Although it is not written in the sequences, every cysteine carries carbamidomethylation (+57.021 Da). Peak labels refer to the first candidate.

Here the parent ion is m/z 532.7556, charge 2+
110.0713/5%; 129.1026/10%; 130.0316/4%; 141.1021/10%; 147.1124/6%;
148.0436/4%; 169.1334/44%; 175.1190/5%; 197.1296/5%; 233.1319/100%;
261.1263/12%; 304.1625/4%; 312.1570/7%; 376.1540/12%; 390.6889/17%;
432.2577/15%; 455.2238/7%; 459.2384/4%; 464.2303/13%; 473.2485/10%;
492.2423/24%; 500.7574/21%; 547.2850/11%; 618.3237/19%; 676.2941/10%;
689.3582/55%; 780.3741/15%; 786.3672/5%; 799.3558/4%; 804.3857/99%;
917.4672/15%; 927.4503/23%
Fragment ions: y1 = 147.1124, y3 = 432.2577, y4 = 547.2850, y5 = 618.3237, y6 = 689.3582, y7 = 804.3857, y8 = 917.4672, y8(2+) = 459.2384, b2 = 261.1263, b3 = 376.1540, y1-H2O = 129.1026, y7-H2O = 786.3672, b2-CH4SO = 197.1296, b3-CH4SO = 312.1570, a2 = 233.1319, parent-CH4SO(2+) = 500.7574
Likeliest peptide: M(ox)IDAADREK
Conf.: 99%
Mods: oxidation on M1 | Error: -0.2 ppm | Explained intensity: 66% | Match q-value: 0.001 | Species: Homo sapiens

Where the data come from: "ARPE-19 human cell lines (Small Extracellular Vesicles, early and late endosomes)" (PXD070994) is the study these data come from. Sample organism: Homo sapiens. Sample conditions: strain: ARPE-19; material: late endosomes; genotype: wild type. Proteolytic enzyme: trypsin. Source instrument: Q Exactive HF.